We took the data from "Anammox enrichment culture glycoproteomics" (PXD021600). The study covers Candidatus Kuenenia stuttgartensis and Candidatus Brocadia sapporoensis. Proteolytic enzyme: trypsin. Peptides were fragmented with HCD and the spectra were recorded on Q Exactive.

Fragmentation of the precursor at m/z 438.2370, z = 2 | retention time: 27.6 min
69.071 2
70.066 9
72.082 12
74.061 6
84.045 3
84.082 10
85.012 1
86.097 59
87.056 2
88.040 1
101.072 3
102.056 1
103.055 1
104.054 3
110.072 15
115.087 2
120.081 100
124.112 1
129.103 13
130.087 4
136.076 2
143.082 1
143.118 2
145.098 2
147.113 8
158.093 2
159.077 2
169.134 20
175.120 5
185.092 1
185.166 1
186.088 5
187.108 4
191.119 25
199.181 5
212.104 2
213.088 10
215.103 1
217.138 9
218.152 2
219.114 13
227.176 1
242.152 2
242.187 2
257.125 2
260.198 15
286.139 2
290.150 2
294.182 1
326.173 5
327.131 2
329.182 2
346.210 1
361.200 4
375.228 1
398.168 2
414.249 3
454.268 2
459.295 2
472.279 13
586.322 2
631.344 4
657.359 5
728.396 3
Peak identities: immonium P (70.066), immonium K-NH3 (84.082), immonium L/I (86.097), immonium N (87.056), immonium D (88.040), internal AA-CO (115.087), immonium F (120.081), y1-H2O (129.103), y1-NH3 (130.087), internal AA (143.082), y1 (147.113), internal AN-CO (158.093), internal PD-CO (185.092), internal AN (186.088), a2 (191.119), internal NP (212.104), internal PD (213.088), b2 (219.114), y2-H2O (242.187), internal AAN (257.125), y2 (260.198), b3 (290.150), internal PDL (326.173), internal NPD (327.131), y6 2+ (329.182), y3 (375.228), internal ANPD (398.168), y4-H2O (454.268), y4 (472.279), y5 (586.322), y6 (657.359), y7 (728.396)
First choice: FAANPDLK
Confidence in the match: 99%
Error: +5.2 ppm
Explained intensity: 72%
Cleavages seen: 7 of 7
Protein's organism: Kuenenia stuttgartiensis
Precursor neutral mass: 874.459 Da
Order taken from the database: none